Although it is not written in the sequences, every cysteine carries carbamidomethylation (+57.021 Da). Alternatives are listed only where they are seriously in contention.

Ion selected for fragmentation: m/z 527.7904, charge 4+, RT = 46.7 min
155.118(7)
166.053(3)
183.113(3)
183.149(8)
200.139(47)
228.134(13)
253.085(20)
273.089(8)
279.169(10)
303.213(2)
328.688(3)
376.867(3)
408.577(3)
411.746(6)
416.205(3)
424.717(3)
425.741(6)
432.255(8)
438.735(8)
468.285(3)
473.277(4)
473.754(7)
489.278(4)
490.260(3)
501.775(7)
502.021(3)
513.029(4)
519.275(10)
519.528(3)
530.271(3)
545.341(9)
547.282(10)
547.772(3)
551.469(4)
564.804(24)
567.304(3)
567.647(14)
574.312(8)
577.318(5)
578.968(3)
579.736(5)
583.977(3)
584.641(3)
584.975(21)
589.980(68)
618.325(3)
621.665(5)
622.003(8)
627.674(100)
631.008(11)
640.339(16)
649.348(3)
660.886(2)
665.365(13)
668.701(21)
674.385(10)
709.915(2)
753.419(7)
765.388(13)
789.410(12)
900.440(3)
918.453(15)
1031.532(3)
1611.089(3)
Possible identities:
#1 NIIPREEKPIEDEIERK [0.99]
Modified residues: none; Error: +2.4 ppm; Matched intensity: 54%; Organism: Homo sapiens; Precursor neutral mass: 2107.132 Da; Residues the ladder does not order: P4-K8, R16-K17
Fragment matches: 627.674 [y15(3+)], 589.980 [y14(3+)], 200.139 [a2], 564.804 [y9(2+)], 640.339 [internal PREEK], 918.453 [y7], 665.365 [y16(3+)], 228.134 [b2], 789.410 [y6], 674.385 [y5], 545.341 [y4], 432.255 [y3], 1031.532 [y8], 328.688 [y5-H2O(2+)], 468.285 [internal EKPI], 900.440 [y7-H2O], 376.867 [y9(3+)], 303.213 [y2]

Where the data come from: Organism(s): Homo sapiens. Cleaved with trypsin. The peptide ions were fragmented by HCD.